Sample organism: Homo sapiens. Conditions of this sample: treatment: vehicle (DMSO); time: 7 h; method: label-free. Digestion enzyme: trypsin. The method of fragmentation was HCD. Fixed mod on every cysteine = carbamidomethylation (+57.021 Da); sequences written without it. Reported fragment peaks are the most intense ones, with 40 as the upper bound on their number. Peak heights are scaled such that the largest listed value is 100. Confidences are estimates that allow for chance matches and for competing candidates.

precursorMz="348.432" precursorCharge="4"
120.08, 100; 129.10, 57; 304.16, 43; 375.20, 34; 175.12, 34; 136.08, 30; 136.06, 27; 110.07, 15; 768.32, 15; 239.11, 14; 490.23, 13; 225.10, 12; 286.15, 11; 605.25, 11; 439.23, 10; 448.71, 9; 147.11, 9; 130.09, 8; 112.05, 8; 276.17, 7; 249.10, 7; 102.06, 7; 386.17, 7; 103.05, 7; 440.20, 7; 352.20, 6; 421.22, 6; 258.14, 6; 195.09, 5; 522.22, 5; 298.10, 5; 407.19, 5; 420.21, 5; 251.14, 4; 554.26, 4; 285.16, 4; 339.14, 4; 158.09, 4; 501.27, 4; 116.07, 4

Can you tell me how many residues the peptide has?
Number of residues: 12.

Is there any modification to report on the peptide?
No modification to report.

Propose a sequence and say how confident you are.
THLSLSHNPEQK
Assignment confidence: 0.99
Alternative assignments: -

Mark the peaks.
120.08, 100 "n/a"; 129.10, 57 "y1-H2O"; 304.16, 43 "n/a"; 375.20, 34 "n/a"; 175.12, 34 "n/a"; 136.08, 30 "n/a"; 136.06, 27 "n/a"; 110.07, 15 "immonium H"; 768.32, 15 "n/a"; 239.11, 14 "b2"; 490.23, 13 "n/a"; 225.10, 12 "n/a"; 286.15, 11 "n/a"; 605.25, 11 "n/a"; 439.23, 10 "b4"; 448.71, 9 "n/a"; 147.11, 9 "y1"; 130.09, 8 "y1-NH3"; 112.05, 8 "n/a"; 276.17, 7 "n/a"; 249.10, 7 "n/a"; 102.06, 7 "immonium E"; 386.17, 7 "n/a"; 103.05, 7 "n/a"; 440.20, 7 "n/a"; 352.20, 6 "b3"; 421.22, 6 "b4-H2O"; 258.14, 6 "y2-NH3"; 195.09, 5 "n/a"; 522.22, 5 "n/a"; 298.10, 5 "n/a"; 407.19, 5 "n/a"; 420.21, 5 "y7^2+"; 251.14, 4 "y4^2+"; 554.26, 4 "n/a"; 285.16, 4 "n/a"; 339.14, 4 "n/a"; 158.09, 4 "n/a"; 501.27, 4 "y4"; 116.07, 4 "n/a"
Another precursor seems to contribute: FKYDDAER (3+), giving y1 175.12; b2 276.17; y2 304.16; y3 375.20; y4 490.23; b4 554.26; y5 605.25; y6 768.32